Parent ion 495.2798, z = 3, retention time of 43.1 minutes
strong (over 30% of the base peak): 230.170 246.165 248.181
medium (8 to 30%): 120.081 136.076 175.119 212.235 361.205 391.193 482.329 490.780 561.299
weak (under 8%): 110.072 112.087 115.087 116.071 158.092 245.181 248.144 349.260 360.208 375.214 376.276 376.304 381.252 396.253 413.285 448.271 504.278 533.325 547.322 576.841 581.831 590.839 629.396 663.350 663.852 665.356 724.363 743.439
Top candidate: [+229.1629]-LRFNYGLSER
Confidence: 99%
Modifications: a TMT 6/10/11-plex tag on the N-terminus
Molecular formula: C64[13C]4H107N18[15N]O18
Calculated monoisotopic mass: 1482.8146 Da
Protein: Small ribosomal subunit protein uS4 (rpsD, Q31N52)
Organism: Synechococcus elongatus
Precursor neutral mass: 1482.818 Da
Fragment ions: imm. R-NH3 112.087, imm. F 120.081, imm. Y 136.076, y1-NH3+ 158.092, y1+ 175.119, whole tag 230.170, y3+ 391.193, b2-NH3+ 482.329, b6++ 490.780, y4+ 504.278, b7++ 547.322, y5+ 561.299, b8-H2O++ 581.831, b8++ 590.839, b3-NH3+ 629.396, y6+ 724.363, b4-NH3+ 743.439

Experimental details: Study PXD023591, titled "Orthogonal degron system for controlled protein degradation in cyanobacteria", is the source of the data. The analysed material came from Synechococcus elongatus PCC 7942 = FACHB-805. Sample conditions: strain: PCC 7942; method: TMT labelling, nanoLC-MS/MS Q Exactive HF-X, HCD DDA; mixed conditions: uninduced, 2 h induced, 4 h induced degron system (3 replicates each). Digestion enzyme: trypsin.